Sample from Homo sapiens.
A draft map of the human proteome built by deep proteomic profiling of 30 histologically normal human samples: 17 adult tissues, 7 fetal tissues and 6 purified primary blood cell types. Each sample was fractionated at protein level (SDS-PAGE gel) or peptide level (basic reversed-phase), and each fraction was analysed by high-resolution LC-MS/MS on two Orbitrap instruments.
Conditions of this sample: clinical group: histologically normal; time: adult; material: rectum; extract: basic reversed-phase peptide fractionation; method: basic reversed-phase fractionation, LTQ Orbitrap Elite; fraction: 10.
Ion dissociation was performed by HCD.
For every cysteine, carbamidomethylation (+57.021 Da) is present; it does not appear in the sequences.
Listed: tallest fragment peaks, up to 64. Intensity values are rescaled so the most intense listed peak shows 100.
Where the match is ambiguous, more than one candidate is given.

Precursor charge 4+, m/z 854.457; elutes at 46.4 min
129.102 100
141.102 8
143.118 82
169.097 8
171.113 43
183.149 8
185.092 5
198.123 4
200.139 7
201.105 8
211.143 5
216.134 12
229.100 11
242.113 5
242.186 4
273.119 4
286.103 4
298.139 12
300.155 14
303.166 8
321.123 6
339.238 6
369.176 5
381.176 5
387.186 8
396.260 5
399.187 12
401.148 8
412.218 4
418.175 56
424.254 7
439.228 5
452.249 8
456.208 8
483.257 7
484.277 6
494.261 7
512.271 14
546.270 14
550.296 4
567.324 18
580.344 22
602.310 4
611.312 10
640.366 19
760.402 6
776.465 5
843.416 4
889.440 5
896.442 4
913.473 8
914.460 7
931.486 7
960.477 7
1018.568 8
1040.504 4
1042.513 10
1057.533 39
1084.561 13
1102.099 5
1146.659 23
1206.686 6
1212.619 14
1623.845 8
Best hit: AVESSKPLSNAQPSGPLKPVGNAKPAETLKPMGN
Confidence in the match: 90%
Modified residues: none | Share of listed intensity explained: 73% | Protein: Myosin light chain kinase, smooth muscle (MYLK, Q15746) | Species: Homo sapiens | Precursor neutral mass: 3413.799 Da
Interpreted peaks:
129.102 100 unknown
141.102 8 int(PA-CO)
143.118 82 a2
169.097 8 int(PA)
171.113 43 b2
183.149 8 int(PL-CO)
185.092 5 int(PS)
198.123 4 int(SK-H2O)
200.139 7 int(AK)
201.105 8 int(PM-CO)
211.143 5 int(PL)
216.134 12 int(SK)
229.100 11 int(PM)
242.113 5 int(PSG)
242.186 4 int(LK)
273.119 4 int(SNA)
286.103 4 unknown
298.139 12 int(PAE)
300.155 14 b3
303.166 8 int(SSK)
321.123 6 y3
339.238 6 int(KPL)
369.176 5 b4-H2O
381.176 5 unknown
387.186 8 b4
396.260 5 int(GPLK)
399.187 12 int(PAET)
401.148 8 y4-NH3
412.218 4 int(PLSN)
418.175 56 y4
424.254 7 unknown
439.228 5 int(PVGNA)
452.249 8 int(PSGPL)
456.208 8 b5-H2O
483.257 7 int(PLSNA)
484.277 6 unknown
494.261 7 unknown
512.271 14 int(PAETL)
546.270 14 y5
550.296 4 unknown
567.324 18 int(PVGNAK)
580.344 22 int(PSGPLK)
602.310 4 b6
611.312 10 int(PLSNAQ)
640.366 19 int(PAETLK)
760.402 6 y7
776.465 5 unknown
843.416 4 unknown
889.440 5 y8
896.442 4 unknown
913.473 8 unknown
914.460 7 unknown
931.486 7 unknown
960.477 7 y9
1018.568 8 unknown
1040.504 4 y10-NH3
1042.513 10 unknown
1057.533 39 y10
1084.561 13 b11
1102.099 5 y22++
1146.659 23 unknown
1206.686 6 unknown
1212.619 14 b12
1623.845 8 y16